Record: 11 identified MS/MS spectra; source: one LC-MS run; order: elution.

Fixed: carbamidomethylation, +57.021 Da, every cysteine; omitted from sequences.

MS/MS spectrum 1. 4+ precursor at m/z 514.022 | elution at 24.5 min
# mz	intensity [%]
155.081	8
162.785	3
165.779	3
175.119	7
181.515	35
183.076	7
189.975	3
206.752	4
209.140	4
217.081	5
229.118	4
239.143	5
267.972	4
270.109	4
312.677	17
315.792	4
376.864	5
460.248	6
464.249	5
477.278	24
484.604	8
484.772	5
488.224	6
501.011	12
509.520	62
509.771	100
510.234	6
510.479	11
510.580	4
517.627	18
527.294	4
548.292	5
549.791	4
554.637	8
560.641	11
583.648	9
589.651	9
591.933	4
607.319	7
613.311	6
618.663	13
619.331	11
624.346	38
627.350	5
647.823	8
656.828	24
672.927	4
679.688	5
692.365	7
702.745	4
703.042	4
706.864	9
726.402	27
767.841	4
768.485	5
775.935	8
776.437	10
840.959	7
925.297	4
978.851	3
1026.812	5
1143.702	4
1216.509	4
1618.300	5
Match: QASSEVSLRPTSSVFSSKR [0.99]
Annotation: 175.119 y1, 183.076 b2-NH3, 217.081 int. SE, 229.118 int. EV, 239.143 y4 2+, 270.109 b3-NH3, 312.677 y5 2+, 460.248 y4-NH3, 464.249 y17 4+, 477.278 y4, 484.604 y13 3+, 509.520 precursor-H2O 4+, 509.771 precursor-NH3 4+, 517.627 y14 3+, 548.292 y10 2+, 560.641 y15 3+, 589.651 y16 3+, 607.319 y5-NH3, 613.311 b12-H2O 2+, 618.663 y17 3+, 624.346 y5, 656.828 b13-H2O 2+, 726.402 y13 2+, 775.935 y14 2+, 776.437 y14 2+ isotope

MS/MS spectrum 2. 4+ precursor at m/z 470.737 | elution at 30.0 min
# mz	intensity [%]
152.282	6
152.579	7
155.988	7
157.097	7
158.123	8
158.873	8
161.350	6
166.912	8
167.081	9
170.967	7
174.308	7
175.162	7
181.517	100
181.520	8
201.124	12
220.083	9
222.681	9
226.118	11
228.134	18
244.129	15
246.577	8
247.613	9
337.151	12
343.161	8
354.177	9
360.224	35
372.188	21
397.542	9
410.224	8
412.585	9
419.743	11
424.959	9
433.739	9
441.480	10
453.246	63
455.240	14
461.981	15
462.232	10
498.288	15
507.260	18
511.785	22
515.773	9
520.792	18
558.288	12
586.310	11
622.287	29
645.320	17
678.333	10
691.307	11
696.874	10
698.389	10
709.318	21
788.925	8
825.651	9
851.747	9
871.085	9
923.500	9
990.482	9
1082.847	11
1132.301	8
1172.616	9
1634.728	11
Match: EGGKKGVDIVGMSDM[+15.9949]GGVK [0.90]
Annotation: 354.177 b4-H2O, 360.224 y4, 372.188 b4, 433.739 b9-H2O 2+, 507.260 y5, 511.785 b11-H2O 2+, 520.792 b11 2+, 558.288 y6-CH4SO, 586.310 b12 2+, 622.287 y6, 645.320 y7-CH4SO, 678.333 b14-H2O 2+, 691.307 y7-H2O, 709.318 y7

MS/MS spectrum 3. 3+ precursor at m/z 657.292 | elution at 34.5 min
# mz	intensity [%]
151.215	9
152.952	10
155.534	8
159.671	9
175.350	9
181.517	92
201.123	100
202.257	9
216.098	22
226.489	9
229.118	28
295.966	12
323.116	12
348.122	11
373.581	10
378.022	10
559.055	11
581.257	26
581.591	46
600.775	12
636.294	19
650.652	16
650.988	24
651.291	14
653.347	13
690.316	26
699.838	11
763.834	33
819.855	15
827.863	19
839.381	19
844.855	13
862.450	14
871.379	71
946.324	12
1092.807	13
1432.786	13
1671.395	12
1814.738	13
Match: DLSQM[+15.9949]YQDSHM[+15.9949]LDLNK [0.90]
Annotation: 201.123 a2, 229.118 b2, 581.257 y14 3+, 581.591 y14 3+ isotope, 651.291 precursor-H2O 3+, 690.316 y11 2+, 763.834 y12 2+, 827.863 y13 2+, 839.381 y14-CH4SO 2+, 871.379 y14 2+

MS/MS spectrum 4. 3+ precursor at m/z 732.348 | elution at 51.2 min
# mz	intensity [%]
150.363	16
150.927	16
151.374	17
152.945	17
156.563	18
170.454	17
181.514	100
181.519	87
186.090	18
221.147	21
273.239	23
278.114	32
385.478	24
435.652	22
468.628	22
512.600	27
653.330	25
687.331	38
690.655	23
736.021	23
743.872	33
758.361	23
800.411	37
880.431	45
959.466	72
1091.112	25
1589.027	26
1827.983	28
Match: YNASCLIGNWAEDRELQR [0.90]
Annotation: 278.114 b2, 687.331 y11 2+, 743.872 y12 2+, 800.411 y13 2+, 880.431 y14 2+, 959.466 y16 2+

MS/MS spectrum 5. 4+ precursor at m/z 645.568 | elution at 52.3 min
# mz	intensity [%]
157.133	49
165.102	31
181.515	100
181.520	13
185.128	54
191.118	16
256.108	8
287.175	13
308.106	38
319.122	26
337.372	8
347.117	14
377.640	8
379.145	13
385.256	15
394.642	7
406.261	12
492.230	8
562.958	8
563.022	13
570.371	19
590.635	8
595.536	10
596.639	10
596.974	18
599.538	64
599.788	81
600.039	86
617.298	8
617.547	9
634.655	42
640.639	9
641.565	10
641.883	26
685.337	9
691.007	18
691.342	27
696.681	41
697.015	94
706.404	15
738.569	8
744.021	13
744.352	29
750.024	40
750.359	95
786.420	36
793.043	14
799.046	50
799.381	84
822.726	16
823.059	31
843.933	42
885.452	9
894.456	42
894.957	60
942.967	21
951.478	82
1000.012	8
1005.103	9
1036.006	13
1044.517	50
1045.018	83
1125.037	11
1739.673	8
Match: IAFCWNTDCESLRDLQGKPIR [0.99]
Annotation: 157.133 a2, 185.128 b2, 379.145 int. AFC, 385.256 y3, 406.261 y7 2+, 492.230 b4, 562.958 y14 3+, 570.371 y5, 596.639 y15 3+, 596.974 y15 3+ isotope, 599.538 y19 4+, 599.788 y19 4+ isotope, 600.039 y19 4+ 2nd isotope, 617.298 y20 4+, 617.547 y20 4+ isotope, 634.655 y16 3+, 641.883 y11 2+, 696.681 y17 3+, 697.015 y17 3+ isotope, 706.404 y12 2+, 750.024 y18 3+, 750.359 y18 3+ isotope, 786.420 y13 2+, 799.046 y19 3+, 799.381 y19 3+ isotope, 822.726 y20 3+, 823.059 y20 3+ isotope, 843.933 y14 2+, 885.452 y15-H2O 2+, 894.456 y15 2+, 894.957 y15 2+ isotope, 942.967 y16-NH3 2+, 951.478 y16 2+, 1036.006 y17-NH3 2+, 1044.517 y17 2+, 1045.018 y17 2+ isotope

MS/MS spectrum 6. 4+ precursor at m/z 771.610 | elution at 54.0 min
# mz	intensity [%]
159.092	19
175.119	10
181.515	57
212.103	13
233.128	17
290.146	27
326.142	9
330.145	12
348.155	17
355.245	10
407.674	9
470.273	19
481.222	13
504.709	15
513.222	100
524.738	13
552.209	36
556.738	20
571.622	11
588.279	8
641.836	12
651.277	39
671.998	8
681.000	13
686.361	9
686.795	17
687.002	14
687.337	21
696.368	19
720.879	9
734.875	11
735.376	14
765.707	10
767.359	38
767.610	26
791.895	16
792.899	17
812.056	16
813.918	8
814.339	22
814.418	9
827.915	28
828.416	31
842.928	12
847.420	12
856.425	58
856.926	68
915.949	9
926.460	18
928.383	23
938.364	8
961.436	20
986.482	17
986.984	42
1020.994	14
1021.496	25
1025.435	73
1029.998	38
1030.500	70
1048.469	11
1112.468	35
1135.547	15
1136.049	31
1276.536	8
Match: VVRDPETEKDLWWGPYSPNYVM[+15.9949]DDR [0.99]
Annotation: 159.092 imm. W, 175.119 y1, 212.103 int. PN, 290.146 y2, 326.142 y5 2+, 330.145 int. PYS-H2O, 348.155 int. PYS, 355.245 b3, 407.674 y6 2+, 470.273 b4, 481.222 y8-CH4SO 2+, 504.709 y8-NH3 2+, 513.222 y8 2+, 524.738 y9-CH4SO 2+, 552.209 y4, 556.738 y9 2+, 641.836 b11 2+, 651.277 y5, 686.795 y11 2+, 687.002 b17 3+, 687.337 b17 3+ isotope, 696.368 b6, 734.875 b12 2+, 735.376 b12 2+ isotope, 767.359 precursor-NH3 4+, 767.610 precursor-NH3 4+ isotope, 814.339 y6, 827.915 b13 2+, 828.416 b13 2+ isotope, 847.420 b14-H2O 2+, 856.425 b14 2+, 856.926 b14 2+ isotope, 926.460 b8, 928.383 y7, 961.436 y8-CH4SO, 986.482 b16 2+, 1020.994 b17-H2O 2+, 1021.496 b17-NH3 2+, 1025.435 y8, 1029.998 b17 2+, 1030.500 b17 2+ isotope, 1048.469 y9-CH4SO, 1112.468 y9, 1135.547 b19 2+, 1136.049 b19 2+ isotope

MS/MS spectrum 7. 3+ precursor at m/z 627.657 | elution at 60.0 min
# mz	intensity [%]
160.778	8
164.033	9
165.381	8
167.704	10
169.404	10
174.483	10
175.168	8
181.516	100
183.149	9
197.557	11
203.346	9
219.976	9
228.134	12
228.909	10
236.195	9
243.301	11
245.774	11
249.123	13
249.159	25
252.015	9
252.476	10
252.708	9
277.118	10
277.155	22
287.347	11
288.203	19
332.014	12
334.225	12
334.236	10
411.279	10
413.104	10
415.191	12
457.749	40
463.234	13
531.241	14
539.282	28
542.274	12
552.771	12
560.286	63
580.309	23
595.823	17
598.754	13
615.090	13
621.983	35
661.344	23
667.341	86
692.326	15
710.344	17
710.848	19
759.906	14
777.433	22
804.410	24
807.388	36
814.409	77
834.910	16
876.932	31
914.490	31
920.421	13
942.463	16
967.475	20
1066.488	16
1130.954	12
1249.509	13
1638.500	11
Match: KGVFTLMHYLMPMQGK [0.90]
Annotation: 457.749 b8 2+, 463.234 y4, 539.282 b9 2+, 552.771 y9 2+, 560.286 y5, 595.823 b10 2+, 621.983 precursor-NH3 3+, 661.344 b11 2+, 777.433 b7, 804.410 y7, 876.932 y15 2+, 914.490 b8, 967.475 y8

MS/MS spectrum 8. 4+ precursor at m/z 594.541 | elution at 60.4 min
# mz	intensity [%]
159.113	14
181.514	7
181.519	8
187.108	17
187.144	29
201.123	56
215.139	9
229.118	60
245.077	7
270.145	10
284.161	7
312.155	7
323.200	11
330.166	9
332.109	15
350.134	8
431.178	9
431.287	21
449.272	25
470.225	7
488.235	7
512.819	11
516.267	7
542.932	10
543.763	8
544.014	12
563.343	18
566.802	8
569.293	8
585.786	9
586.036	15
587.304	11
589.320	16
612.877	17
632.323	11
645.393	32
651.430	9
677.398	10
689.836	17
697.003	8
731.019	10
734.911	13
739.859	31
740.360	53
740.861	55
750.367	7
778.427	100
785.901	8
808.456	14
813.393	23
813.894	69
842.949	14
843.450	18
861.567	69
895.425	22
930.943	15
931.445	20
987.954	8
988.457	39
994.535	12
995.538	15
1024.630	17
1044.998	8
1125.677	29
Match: VSTLDAYFTDMHWYPVSSKK [0.99]
Annotation: 159.113 a2, 187.108 b2, 270.145 b3-H2O, 323.200 y6 2+, 449.272 y4, 516.267 b5, 569.293 b6-H2O, 587.304 b6, 645.393 y6, 739.859 y12 2+, 740.360 y12 2+ isotope, 740.861 y12 2+ 2nd isotope, 750.367 b7, 808.456 y7, 813.393 y13 2+, 987.954 y16 2+, 994.535 y8, 995.538 y8 isotope

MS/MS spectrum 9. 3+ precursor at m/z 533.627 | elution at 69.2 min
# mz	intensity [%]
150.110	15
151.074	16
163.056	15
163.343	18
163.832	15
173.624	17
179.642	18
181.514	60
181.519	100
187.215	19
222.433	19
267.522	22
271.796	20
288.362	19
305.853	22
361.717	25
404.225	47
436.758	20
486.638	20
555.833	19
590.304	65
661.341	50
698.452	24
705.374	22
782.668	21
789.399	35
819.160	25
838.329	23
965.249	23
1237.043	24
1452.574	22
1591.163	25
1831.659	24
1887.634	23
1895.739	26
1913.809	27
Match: VGLSPATLAQAWAASR [0.90]
Annotation: 404.225 y4, 590.304 y5, 661.341 y6, 789.399 y7

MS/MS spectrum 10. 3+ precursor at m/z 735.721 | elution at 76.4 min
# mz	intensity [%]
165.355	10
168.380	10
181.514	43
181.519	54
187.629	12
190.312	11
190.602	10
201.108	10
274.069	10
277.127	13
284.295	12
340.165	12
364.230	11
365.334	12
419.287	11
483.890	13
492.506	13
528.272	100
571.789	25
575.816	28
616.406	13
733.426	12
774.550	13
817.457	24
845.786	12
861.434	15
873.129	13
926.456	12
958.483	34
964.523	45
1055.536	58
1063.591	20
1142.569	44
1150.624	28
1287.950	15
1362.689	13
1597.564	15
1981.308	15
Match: RIDGLYVFVSPPSLDELER [0.90]
Annotation: 528.272 y9 2+, 571.789 y10 2+, 575.816 b10 2+, 817.457 b7, 861.434 y7, 958.483 y8, 964.523 b8, 1055.536 y9, 1063.591 b9, 1142.569 y10, 1150.624 b10

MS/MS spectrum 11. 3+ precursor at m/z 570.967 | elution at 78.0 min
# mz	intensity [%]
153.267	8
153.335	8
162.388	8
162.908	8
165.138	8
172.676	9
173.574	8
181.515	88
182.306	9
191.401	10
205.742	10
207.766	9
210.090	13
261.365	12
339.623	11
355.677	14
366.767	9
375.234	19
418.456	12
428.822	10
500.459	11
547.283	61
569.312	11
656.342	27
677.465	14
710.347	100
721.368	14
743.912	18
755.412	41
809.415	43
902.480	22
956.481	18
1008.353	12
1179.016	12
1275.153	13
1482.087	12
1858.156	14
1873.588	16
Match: SPMVLQVFVYGDSLR [0.90]
Annotation: 355.677 y6 2+, 375.234 y3, 547.283 y5, 569.312 int. PMVLQ, 656.342 b6, 710.347 y6, 755.412 b7, 809.415 y7, 902.480 b8, 956.481 y8

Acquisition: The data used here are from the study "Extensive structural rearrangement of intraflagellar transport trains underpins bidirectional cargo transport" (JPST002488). Sample: Chlamydomonas reinhardtii. Deciliated cilia cross-linked in situ with 1 mM DSSO, acetone precipitated, reduced, alkylated, digested with trypsin/LysC, C18 desalted, fractionated by Superdex 30 size exclusion chromatography; Orbitrap Eclipse LC-MS with FAIMS at several compensation voltages. The sample: strain: CC-4422 (dhc1b-3, mt+); genotype: dhc1b-3 temperature-sensitive dynein-2 heavy chain mutant; material: cilia; treatment: 34 °C for 10 hours, in situ DSSO cross-linking; medium: Tris-acetate-phosphate (TAP); extract: DSSO cross-linked peptides, size exclusion chromatography fraction; fraction: SEC C4. Enzymatic digestion was performed using trypsin. The experiment used Orbitrap Eclipse as its mass spectrometer.